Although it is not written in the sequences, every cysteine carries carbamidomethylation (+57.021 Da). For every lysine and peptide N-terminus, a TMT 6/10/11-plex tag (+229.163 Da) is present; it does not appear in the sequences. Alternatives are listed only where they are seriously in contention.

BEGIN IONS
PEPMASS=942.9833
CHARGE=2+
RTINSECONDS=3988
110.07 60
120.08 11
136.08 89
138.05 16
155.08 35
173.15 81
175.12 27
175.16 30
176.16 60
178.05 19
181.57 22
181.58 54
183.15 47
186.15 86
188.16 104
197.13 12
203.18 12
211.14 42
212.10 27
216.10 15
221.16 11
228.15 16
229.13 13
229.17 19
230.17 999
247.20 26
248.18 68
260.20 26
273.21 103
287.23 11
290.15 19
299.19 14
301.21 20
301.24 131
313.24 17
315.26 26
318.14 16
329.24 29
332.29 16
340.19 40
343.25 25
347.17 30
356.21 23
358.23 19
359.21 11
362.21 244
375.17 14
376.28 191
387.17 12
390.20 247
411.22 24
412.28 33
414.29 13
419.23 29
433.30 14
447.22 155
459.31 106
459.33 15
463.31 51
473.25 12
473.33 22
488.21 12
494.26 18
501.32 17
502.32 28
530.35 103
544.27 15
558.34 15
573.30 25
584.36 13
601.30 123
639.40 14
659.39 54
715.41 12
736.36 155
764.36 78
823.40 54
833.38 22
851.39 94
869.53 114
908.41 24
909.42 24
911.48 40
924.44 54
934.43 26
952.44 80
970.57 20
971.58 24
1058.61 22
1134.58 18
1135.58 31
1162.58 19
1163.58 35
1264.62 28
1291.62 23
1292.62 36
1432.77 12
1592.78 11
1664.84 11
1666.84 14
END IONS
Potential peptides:
1. CGPGYSTPLEAM[Oxidation]K: 0.99
Mods: oxidation on M12
Elemental formula: C76[13C]8H135N17[15N]2O25S2
Mass error: -0.3 ppm
Protein: Methanethiol oxidase (Selenbp1, P17563)
Organism: Mus musculus
Neutral mass: 1883.952 Da
Labelled peaks:
- imm(Y), 136.08
- internal-GPG, 212.10
- cleaved tag, 230.17
- internal-PGY, 318.14
- internal-PLE, 340.19
- a1, 362.21
- internal-GPGY, 375.17
- y1, 376.28
- b1, 390.20
- internal-PLEA, 411.22
- a2, 419.23
- b2, 447.22
- y2-64, 459.31
- y3-64, 530.35
- b3, 544.27
- a4, 573.30
- b4, 601.30
- y4-64, 659.39
- a5, 736.36
- b5, 764.36
- a6, 823.40
- b6-18, 833.38
- b6, 851.39
- y6-64, 869.53
- a7, 924.44
- b7-18, 934.43
- b7, 952.44
- y7-64, 970.57
- y7-64 M+1, 971.58
- a9, 1134.58
- b9, 1162.58
- b10, 1291.62
- b10 M+1, 1292.62

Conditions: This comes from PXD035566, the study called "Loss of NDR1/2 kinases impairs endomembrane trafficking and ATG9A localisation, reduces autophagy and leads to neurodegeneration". Sample origin: Mus musculus. Conditions of this sample: strain: C57BL/6J background; material: hippocampus; time: postnatal day 20; extract: total proteome (phospho-enrichment flow-through), high-pH reversed-phase fraction; tmt mix: 5 control and 5 Ndr1/2 double knockout hippocampi; fraction: high-pH fraction 4. Cleavage enzyme: trypsin. Fragmentation by HCD; spectra measured on Orbitrap Eclipse.